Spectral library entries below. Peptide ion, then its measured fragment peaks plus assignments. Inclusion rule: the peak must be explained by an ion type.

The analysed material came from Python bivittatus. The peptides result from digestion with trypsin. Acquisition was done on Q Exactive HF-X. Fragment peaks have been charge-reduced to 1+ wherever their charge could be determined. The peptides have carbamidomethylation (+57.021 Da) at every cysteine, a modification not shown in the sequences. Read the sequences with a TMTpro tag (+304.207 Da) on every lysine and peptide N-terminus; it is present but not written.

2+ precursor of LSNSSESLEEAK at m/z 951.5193
305.214|538 cleaved tag
390.304|352 a1
418.299|1000 b1
451.320|894 y1
505.331|272 b2
522.357|772 y2
619.374|313 b3
633.389|80 y3-H2O
651.400|534 y3
678.412|59 a4
706.406|266 b4
762.430|79 y4-H2O
775.428|58 b5-H2O
780.443|447 y4
793.438|181 b5
893.530|202 y5
922.481|534 b6
980.559|193 y6
1009.512|374 b7
1094.600|88 a8
1104.586|159 b8-H2O
1109.600|136 y7
1122.597|301 b8
1196.633|213 y8
1251.640|514 b9
1283.666|198 y9
1363.666|70 b10-NH3
1380.681|516 b10
Probability: 99%

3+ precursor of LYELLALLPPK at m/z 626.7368
274.690|128 y2^2
305.214|79 cleaved tag
418.298|77 b1
451.320|419 y1
548.373|362 y2
645.425|1000 y3
710.403|430 b3
805.478|47 b4-H2O
823.487|765 b4
936.570|388 b5
1007.608|387 b6
1120.689|69 b7
Probability: 99%

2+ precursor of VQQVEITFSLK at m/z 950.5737
120.081|102 imm F
305.215|572 cleaved tag
356.192|49 int(QQV)
376.288|371 a1
404.283|928 b1
451.320|1000 y1
532.342|420 b2
564.405|362 y2
632.406|60 a3
651.436|495 y3
660.400|611 b3
731.471|142 a4
759.469|576 b4
798.505|374 y4
888.512|874 b5
899.553|634 y5
1001.596|572 b6
1012.637|297 y6
1084.634|131 b7-H2O
1102.644|277 b7
1123.661|58 y7-H2O
1231.701|174 b8-H2O
1240.746|151 y8
1319.727|96 b9-NH3
1336.744|166 b9
1431.822|110 b10-H2O
1479.840|100 y10-NH3
Probability: 99%

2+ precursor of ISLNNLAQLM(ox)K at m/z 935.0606
305.214|687 cleaved tag
390.303|420 a1
418.298|885 b1
451.320|938 y1
487.322|64 b2-H2O
505.330|384 b2
534.357|467 y2-CH4SO
590.422|58 a3
598.356|226 y2
600.404|79 b3-H2O
618.414|214 b3
647.441|354 y3-CH4SO
704.465|57 a4
711.439|228 y3
732.460|307 b4
775.500|269 y4-CH4SO
818.507|86 a5
822.477|44 y4-NH3
839.499|166 y4
846.500|261 b5
910.535|205 y5
931.593|168 a6
959.581|486 b6
1023.622|65 y6
1030.622|584 b7
1073.662|127 y7-CH4SO
1130.690|55 a8
1137.666|59 y7
1141.656|104 b8-NH3
1158.679|595 b8
1187.708|129 y8-CH4SO
1243.777|71 a9
1251.706|83 y8
1271.763|355 b9
1354.804|123 b10-CH4SO
1387.825|292 y10-CH4SO
1451.819|127 y10
1869.107|1000 precursor
Probability: 99%

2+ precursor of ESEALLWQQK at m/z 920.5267
159.092|38 imm W
288.119|23 int(SEA)
305.214|248 cleaved tag
406.262|52 a1
434.257|329 b1
451.320|425 y1
521.290|62 b2
561.368|24 y2-H2O
562.351|75 y2-NH3
579.379|234 y2
622.337|34 a3
650.332|172 b3
689.427|40 y3-H2O
690.410|110 y3-NH3
693.375|35 a4
707.437|216 y3
721.369|328 b4
806.458|82 a5
834.453|566 b5
876.489|41 y4-NH3
893.516|364 y4
911.522|41 precursor-H2O^2
947.538|594 b6
1006.601|205 y5
1105.622|68 a7
1119.682|88 y6
1133.620|167 b7
1190.721|56 y7
1261.676|134 b8
1389.730|74 b9
1406.796|35 y9
1840.045|1000 precursor
Probability: 99%